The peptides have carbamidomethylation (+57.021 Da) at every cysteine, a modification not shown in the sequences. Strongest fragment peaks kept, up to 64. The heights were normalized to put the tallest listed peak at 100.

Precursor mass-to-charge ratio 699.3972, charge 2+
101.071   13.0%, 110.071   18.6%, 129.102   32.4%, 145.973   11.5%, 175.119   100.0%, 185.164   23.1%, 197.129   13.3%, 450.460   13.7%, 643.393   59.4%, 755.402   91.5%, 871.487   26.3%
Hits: {"RLAADIDVQLQR": "strong, 90%"}
Modified residues: none
Monoisotopic mass: 1396.7787 Da
Share of listed intensity explained: 72%
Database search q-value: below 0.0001
Protein's organism: Nitrososphaera viennensis
Observed mass: 1396.780 Da
Stretches of unproven order: R1-D5, I6-D7, V8-Q11
Identified fragments:
101.071   13.0% [immonium Q], 110.071   18.6% [?], 129.102   32.4% [?], 145.973   11.5% [?], 175.119   100.0% [y1], 185.164   23.1% [?], 197.129   13.3% [?], 450.460   13.7% [?], 643.393   59.4% [y5], 755.402   91.5% [b7], 871.487   26.3% [y7]

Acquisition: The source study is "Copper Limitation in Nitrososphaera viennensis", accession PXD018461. In terms of species, the sample is from Nitrososphaera viennensis EN76. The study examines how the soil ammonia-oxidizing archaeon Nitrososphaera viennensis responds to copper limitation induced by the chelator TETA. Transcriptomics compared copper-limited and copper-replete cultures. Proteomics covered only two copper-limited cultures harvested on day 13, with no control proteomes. Digestion: trypsin. Measurements were performed with Q Exactive Plus as the instrument. Processing: isotope clusters collapsed and converted to charge 1; other peaks left as measured.